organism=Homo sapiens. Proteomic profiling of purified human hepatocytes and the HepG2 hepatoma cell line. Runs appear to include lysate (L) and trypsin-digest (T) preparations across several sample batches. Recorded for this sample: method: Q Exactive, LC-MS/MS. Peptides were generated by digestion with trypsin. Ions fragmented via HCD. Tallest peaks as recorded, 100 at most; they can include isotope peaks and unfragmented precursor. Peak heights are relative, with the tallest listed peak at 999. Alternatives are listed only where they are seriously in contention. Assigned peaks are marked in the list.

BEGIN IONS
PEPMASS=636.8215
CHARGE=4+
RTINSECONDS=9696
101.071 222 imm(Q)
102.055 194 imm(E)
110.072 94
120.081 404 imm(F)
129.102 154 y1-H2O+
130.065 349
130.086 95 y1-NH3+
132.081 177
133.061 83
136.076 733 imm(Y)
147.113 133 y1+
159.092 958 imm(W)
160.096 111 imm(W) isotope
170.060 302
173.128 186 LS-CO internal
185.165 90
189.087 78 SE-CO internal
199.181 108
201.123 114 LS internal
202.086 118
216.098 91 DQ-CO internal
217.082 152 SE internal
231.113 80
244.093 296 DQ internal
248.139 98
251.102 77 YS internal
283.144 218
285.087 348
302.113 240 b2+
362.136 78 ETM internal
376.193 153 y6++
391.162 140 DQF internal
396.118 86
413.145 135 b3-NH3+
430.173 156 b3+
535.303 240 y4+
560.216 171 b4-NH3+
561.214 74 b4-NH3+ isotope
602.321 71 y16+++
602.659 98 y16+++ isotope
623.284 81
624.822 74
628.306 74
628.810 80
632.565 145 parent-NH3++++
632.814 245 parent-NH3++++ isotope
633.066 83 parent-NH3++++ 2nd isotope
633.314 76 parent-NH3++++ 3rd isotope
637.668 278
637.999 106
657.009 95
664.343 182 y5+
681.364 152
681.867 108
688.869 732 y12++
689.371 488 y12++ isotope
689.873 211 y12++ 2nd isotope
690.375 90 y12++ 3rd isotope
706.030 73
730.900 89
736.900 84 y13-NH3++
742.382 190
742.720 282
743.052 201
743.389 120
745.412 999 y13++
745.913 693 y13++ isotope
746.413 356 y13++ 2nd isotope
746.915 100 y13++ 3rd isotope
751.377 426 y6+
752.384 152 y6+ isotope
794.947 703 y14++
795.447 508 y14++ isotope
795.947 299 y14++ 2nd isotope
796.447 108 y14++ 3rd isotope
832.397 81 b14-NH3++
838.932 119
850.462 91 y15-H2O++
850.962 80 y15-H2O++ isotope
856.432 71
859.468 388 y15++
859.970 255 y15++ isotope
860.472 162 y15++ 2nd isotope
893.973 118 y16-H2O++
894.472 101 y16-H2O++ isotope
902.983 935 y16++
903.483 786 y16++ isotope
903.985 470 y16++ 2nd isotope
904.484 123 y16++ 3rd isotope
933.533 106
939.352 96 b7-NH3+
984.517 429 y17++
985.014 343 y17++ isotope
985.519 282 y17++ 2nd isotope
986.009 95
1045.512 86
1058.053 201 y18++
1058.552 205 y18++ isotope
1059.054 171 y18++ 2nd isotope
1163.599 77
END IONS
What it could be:
#1 WDQFYSEVLGRPTTLSETMRK | 99%
Calculated monoisotopic mass: 2543.2479 Da
Matched intensity: 79%
Taxon: Homo sapiens
Observed mass: 2543.257 Da